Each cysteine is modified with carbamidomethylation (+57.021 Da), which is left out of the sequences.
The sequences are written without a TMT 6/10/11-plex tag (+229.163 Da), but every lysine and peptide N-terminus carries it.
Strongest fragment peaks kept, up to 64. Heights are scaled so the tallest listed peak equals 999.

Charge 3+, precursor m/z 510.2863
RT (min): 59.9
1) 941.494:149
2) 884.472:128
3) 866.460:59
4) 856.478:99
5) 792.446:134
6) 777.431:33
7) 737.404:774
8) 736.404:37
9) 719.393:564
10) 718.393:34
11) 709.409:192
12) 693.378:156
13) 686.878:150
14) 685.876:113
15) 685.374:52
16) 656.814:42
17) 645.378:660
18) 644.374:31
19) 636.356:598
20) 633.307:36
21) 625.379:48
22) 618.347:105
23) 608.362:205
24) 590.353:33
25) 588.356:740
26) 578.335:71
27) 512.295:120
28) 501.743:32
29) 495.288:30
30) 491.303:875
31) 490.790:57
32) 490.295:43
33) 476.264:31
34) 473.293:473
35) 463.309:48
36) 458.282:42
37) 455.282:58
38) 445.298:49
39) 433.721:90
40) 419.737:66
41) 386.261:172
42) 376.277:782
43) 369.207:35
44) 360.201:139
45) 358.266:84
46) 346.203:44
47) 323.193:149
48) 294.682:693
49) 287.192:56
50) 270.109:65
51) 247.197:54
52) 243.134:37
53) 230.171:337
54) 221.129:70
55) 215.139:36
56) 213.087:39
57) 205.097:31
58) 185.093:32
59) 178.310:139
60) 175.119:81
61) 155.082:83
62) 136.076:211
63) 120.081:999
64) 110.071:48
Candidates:
1. GVSYTFGPDK	0.99
PTMs: only the fixed ones | Bond coverage: 9 of 9 | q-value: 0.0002 | Measured neutral mass: 1527.837 Da
Interpreted peaks: 376.277 y1, 491.303 y2, 588.356 y3, 294.682 y3++, 645.378 y4, 323.193 y4++, 792.446 y5, 287.192 b1, 386.261 b2, 473.293 b3, 636.356 b4, 737.404 b5, 884.472 b6, 941.494 b7, 455.282 b3-H2O, 618.347 b4-H2O, 719.393 b5-H2O, 866.460 b6-H2O, 358.266 a2, 445.298 a3, 608.362 a4, 709.409 a5, 856.478 a6, 155.082 int GP, 185.093 int PD-CO, 205.097 int FG, 213.087 int PD, 270.109 int GPD, 120.081 imm F, 136.076 imm Y, 230.171 cleaved tag

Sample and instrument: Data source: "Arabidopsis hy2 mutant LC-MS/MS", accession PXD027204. Sampled organism(s): Arabidopsis thaliana. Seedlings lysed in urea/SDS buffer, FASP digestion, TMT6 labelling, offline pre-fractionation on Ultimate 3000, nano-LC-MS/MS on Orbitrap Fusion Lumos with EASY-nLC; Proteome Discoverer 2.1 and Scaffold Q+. Protease: trypsin. The mass spectrometer used was Orbitrap Fusion Lumos, with HCD as the fragmentation method.